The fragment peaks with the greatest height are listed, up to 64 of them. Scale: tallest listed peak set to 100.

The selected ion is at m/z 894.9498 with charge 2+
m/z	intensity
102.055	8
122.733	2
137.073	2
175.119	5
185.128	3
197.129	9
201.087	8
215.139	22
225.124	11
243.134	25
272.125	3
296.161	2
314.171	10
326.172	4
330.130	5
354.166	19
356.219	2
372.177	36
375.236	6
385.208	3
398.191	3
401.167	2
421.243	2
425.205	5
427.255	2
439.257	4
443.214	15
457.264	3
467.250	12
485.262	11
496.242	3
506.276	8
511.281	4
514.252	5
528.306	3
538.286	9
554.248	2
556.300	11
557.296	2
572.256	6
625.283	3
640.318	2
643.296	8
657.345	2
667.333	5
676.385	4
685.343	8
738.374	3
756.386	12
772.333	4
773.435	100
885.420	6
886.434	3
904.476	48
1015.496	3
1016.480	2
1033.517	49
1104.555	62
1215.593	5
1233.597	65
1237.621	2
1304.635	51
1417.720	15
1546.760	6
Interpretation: EIELAEAEMPGLMSLR, high
Formula: C76H129N19O26S2
Monoisotopic mass: 1787.8798 Da
Precursor error: +3.0 ppm
Intensity explained: 89%
Bonds covered: 12 of 15
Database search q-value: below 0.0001
Source protein: Adenosylhomocysteinase (ahcY, F0RE81)
Position in protein: 25-40
Observed mass: 1787.885 Da
Residues the ladder does not order: E1-I2, G11-L12, S14-L15
What each peak is:
102.055	8	a1
122.733	2	none
137.073	2	none
175.119	5	y1
185.128	3	internal-LA
197.129	9	none
201.087	8	internal-AE
215.139	22	a2
225.124	11	b2-H2O
243.134	25	b2
272.125	3	internal-AEA
296.161	2	internal-ELA-H2O
314.171	10	internal-ELA
326.172	4	none
330.130	5	internal-EAE
354.166	19	b3-H2O
356.219	2	internal-IEL
372.177	36	b3
375.236	6	y3
385.208	3	internal-LAEA
398.191	3	none
401.167	2	internal-AEAE
421.243	2	none
425.205	5	none
427.255	2	internal-IELA
439.257	4	none
443.214	15	internal-ELAE
457.264	3	a4
467.250	12	b4-H2O
485.262	11	b4
496.242	3	none
506.276	8	y4
511.281	4	none
514.252	5	none
528.306	3	a5
538.286	9	b5-H2O
554.248	2	none
556.300	11	b5
557.296	2	none
572.256	6	none
625.283	3	none
640.318	2	none
643.296	8	none
657.345	2	a6
667.333	5	b6-H2O
676.385	4	y6
685.343	8	b6
738.374	3	b7-H2O
756.386	12	none
772.333	4	none
773.435	100	y7
885.420	6	b8
886.434	3	precursor-NH3²⁺
904.476	48	y8
1015.496	3	none
1016.480	2	none
1033.517	49	y9
1104.555	62	y10
1215.593	5	y11-H2O
1233.597	65	y11
1237.621	2	none
1304.635	51	y12
1417.720	15	y13
1546.760	6	y14

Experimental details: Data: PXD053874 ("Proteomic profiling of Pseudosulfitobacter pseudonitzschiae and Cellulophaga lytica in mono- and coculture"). Organisms in this study: Cellulophaga lytica and Pseudosulfitobacter pseudonitzschiae. Sample conditions: material: cells from agar colonies; medium: RMAR agar (1.2% agar). Protein cleavage by trypsin. The mass spectrometer used was Orbitrap Exploris 480, with HCD as the fragmentation method.